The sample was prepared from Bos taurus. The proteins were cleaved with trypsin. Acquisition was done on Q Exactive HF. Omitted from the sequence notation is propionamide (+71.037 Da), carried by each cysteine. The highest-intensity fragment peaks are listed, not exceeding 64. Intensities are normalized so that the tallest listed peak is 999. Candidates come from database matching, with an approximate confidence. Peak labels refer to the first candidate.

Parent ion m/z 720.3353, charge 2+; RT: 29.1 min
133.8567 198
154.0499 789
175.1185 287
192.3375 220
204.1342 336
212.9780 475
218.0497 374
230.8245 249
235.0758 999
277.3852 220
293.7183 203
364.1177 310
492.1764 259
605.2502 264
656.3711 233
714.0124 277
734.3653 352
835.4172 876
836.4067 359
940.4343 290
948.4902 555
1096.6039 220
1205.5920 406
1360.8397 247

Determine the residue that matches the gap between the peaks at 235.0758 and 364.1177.
Between the peaks lies a gap of 129.0419, matching glutamate (E), for which the residue mass is 129.0426.

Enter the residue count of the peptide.
The peptide has 13 residues.

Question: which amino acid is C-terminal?
The residue is lysine (K).

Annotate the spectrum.
204.1342 -> y2 +GK, 734.3653 -> y7, 835.4172 -> y8 +T, 948.4902 -> y9 +L, 1205.5920 -> y11 +EQ, 235.0758 -> b2 +SM[Oxidation], 364.1177 -> b3 +E, 492.1764 -> b4 +Q, 605.2502 -> b5 +L

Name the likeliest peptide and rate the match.
SM[Oxidation]EQLTSSLNEGK (0.99)

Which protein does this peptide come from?
Elongation factor-like GTPase 1 (EFL1, A0AAA9TE99), residues 775 to 787.

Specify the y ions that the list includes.
y2, y7, y8, y9 and y11.